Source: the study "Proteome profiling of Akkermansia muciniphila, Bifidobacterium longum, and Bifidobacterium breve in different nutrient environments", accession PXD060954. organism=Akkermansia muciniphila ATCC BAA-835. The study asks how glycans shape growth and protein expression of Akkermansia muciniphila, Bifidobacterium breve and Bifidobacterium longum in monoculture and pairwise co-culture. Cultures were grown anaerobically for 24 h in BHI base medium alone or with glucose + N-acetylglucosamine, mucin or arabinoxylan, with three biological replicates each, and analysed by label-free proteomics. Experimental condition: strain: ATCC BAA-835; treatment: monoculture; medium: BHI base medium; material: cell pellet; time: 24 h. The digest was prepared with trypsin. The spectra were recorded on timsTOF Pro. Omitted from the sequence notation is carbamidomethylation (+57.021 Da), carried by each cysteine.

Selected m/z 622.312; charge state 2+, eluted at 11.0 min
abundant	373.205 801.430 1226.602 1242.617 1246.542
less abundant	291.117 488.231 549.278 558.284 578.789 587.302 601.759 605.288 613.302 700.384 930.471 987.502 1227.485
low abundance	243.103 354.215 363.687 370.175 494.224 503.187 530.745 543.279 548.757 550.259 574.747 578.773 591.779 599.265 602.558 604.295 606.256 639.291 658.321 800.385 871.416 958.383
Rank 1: AGQGETLVDPEK [99%]
Chemical formula: C52H86N14O21
Calculated monoisotopic mass: 1242.6092 Da
Intensity explained: 42%
Cleavages seen: 8 of 11
Species: Akkermansia muciniphila
Observed mass: 1242.609 Da
Residues whose order the peaks leave open: A1-G2, P10-K12
Ion assignments:
  373.21 y(3) +PEK
  488.23 y(4) +D
  587.30 y(5) +V
  700.38 y(6) +L
  801.43 y(7) +T
  930.47 y(8) +E
  987.50 y(9) +G
  558.28 y(10) 2+ +Q
  871.42 b(9)
  549.28 y(10)-H2O 2+
  613.30 precursor-H2O 2+